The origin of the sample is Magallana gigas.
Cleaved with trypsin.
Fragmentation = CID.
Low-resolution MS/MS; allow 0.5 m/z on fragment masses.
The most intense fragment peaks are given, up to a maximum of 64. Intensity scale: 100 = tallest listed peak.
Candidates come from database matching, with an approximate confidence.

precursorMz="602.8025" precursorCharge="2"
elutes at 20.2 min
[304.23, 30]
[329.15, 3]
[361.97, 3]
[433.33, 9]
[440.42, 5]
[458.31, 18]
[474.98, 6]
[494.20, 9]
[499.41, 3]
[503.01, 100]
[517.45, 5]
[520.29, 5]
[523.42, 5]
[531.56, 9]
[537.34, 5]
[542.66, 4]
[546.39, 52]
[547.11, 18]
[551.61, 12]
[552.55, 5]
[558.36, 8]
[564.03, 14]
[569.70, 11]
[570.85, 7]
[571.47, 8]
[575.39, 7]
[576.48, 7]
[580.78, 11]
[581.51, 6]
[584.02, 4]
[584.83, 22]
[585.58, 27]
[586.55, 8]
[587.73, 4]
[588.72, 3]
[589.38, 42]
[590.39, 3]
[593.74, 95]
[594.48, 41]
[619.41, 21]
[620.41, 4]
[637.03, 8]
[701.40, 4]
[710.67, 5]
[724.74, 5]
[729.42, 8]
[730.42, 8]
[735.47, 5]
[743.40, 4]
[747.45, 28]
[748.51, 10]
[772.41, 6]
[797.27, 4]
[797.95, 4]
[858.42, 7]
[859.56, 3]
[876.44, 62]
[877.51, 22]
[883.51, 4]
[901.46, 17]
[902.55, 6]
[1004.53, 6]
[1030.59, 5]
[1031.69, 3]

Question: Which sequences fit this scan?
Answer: LSKEQWEER - 99%

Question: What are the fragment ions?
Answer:
304.23  y2
433.33  y3
619.41  y4
747.45  y5
876.44  y6
1004.53  y7
503.01  y7 2+
546.39  y8 2+
458.31  b4
772.41  b6
901.46  b7
1030.59  b8
729.42  y5-H2O
858.42  y6-H2O
883.51  b7-H2O
558.36  a5
593.74  parent-H2O 2+
620.41  y4 isotope
748.51  y5 isotope
859.56  y6-H2O isotope
877.51  y6 isotope
902.55  b7 isotope
1031.69  b8 isotope

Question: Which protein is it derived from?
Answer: Radixin (CGI_10017309, K1PUJ1), residues 180 to 188; the same sequence is also encoded elsewhere (other genes: 4).

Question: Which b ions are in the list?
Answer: b4, b6, b7 and b8.

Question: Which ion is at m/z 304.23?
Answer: Ion: y2. m/z: 304.23. Corresponds to the last 2 residues (ER), charge 1+.